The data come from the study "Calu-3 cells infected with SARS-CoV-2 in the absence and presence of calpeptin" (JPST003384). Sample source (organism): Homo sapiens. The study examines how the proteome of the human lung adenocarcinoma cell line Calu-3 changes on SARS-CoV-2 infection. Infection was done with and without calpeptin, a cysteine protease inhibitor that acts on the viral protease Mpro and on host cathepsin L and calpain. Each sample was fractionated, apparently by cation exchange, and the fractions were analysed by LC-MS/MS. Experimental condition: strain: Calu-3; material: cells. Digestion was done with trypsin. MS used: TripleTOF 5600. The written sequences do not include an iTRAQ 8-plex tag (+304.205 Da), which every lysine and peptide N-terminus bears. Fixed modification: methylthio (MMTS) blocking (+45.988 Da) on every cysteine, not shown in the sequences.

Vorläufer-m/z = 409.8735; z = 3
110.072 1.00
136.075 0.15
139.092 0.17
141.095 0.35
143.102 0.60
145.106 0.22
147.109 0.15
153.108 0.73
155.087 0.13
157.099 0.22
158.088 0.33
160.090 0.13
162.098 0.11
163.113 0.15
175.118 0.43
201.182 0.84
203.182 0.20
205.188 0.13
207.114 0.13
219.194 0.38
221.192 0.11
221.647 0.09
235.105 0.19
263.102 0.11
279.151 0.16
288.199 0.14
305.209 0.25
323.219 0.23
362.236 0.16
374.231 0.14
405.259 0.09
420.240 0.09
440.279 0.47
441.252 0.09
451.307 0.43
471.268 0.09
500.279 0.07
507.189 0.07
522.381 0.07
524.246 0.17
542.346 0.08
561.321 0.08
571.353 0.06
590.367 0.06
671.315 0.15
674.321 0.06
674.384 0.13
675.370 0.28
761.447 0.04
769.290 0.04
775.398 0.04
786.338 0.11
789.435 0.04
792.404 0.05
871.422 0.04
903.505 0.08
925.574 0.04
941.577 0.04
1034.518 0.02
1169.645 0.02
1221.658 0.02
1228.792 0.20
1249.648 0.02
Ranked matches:
  HDFSFDR (0.95)
Elemental formula: C48[13C]7H78N15[15N]O16
Share of listed intensity explained: 20%
Cleavages seen: 4 of 6
Neutral mass: 1226.599 Da
Stretches of unproven order: S4-D6
Fragment assignments: 110.07 [immonium H] | 175.12 [y1] | 279.15 [b2++] | 305.21 [intact tag] | 524.25 [y4] | 671.32 [y5] | 786.34 [y6]